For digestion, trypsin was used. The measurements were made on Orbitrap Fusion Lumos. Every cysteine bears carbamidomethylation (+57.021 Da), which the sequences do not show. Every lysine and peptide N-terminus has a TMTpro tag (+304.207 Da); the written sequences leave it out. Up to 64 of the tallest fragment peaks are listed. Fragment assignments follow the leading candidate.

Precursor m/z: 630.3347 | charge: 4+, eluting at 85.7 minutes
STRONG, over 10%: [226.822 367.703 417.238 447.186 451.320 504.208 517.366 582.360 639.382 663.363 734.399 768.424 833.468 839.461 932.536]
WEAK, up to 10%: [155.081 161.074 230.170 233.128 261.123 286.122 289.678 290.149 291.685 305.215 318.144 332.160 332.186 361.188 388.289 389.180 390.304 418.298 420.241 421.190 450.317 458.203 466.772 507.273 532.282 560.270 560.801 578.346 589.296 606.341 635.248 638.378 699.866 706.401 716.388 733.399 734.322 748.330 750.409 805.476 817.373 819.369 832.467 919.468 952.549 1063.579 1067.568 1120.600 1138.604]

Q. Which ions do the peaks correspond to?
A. 451.320 y1, 582.360 y2, 291.685 y2++, 639.382 y3, 768.424 y4, 839.461 y5, 952.549 y6, 1067.568 y7, 1138.604 y8, 699.866 y10++, 420.241 b1, 507.273 b2, 606.341 b3, 663.363 b4, 734.399 b5, 833.468 b6, 932.536 b7, 1063.579 b8, 1120.600 b9, 750.409 y4-H2O, 560.801 y8-H2O++, 716.388 b5-H2O, 578.346 a3, 706.401 a5, 805.476 a6, 155.081 internal GP, 233.128 internal PY-CO, 261.123 internal PY, 286.122 internal MGP, 318.144 internal GPY, 332.160 internal PYA, 389.180 internal GPYA, 447.186 internal PYAD, 560.270 internal PYADL, 305.215 whole tag

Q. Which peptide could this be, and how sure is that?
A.
1) DSVGAVVMGPYADLAEGMK - 0.99

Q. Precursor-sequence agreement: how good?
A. By calculation the m/z is 630.3349, which means an error of -0.3 ppm.

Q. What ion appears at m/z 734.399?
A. The annotation at m/z 734.399 is b5, which stands for the first 5 residues (DSVGA), charge 1+.